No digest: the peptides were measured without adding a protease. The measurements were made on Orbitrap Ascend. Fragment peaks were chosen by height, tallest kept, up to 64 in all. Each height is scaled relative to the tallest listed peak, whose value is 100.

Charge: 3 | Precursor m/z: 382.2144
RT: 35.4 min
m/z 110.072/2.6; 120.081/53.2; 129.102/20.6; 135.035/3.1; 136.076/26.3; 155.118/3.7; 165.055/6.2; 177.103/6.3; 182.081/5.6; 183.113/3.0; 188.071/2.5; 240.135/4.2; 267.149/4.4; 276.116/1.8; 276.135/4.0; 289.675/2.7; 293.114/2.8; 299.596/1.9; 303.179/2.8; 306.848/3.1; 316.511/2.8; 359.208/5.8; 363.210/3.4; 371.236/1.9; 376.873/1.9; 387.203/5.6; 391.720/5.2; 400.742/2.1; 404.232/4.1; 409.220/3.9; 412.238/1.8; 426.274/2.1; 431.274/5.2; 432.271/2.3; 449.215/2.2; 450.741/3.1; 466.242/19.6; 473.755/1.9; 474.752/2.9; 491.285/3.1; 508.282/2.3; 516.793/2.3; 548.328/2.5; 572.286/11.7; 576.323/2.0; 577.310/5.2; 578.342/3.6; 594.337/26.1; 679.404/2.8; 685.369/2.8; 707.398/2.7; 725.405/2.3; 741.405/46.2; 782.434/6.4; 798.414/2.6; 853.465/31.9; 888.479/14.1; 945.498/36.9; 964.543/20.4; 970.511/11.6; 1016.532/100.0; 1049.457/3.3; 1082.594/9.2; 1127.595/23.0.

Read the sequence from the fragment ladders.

The precursor has m/z 382.2144 and charge 3+, which gives a neutral mass of 1143.621 Da.

The y ions, taken from the C-terminus, build up from water plus a proton (19.018):
y1 182.081: +163.063 = Y
y3 466.242: +284.161 = a gap consistent with Q + R
y4 594.337: +128.095 = K
y5 741.405: +147.068 = F
y6 888.479: +147.074 = F
y7 945.498: +57.019 = G
y8 1016.532: +71.034 = A
Subtracting the last y ion from MH+: 128.10 = K

So far the sequence reads KAGFFK<gap 284.161>Y, with masses in place of the unread parts.

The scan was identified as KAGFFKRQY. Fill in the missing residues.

- RQ: calculated 284.160, observed 284.161
Calculated mass 1143.619 Da; observed 1143.621 Da.

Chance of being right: 99%
Fragment matches: y1 = 182.08; y3 = 466.24; y4 = 594.34; y5 = 741.41; y6 = 888.48; y7 = 945.50; y8 = 1016.53; b4 = 404.23; y2-NH3 = 293.11; y3-NH3 = 449.22; y4-H2O = 576.32; y4-NH3 = 577.31; b2-NH3 = 183.11; b3-NH3 = 240.14; b3-H2O^2 = 120.08; b4-NH3 = 387.20; b5-H2O^2 = 267.15; AGF internal = 276.14; FKR internal = 432.27; Y immonium = 136.08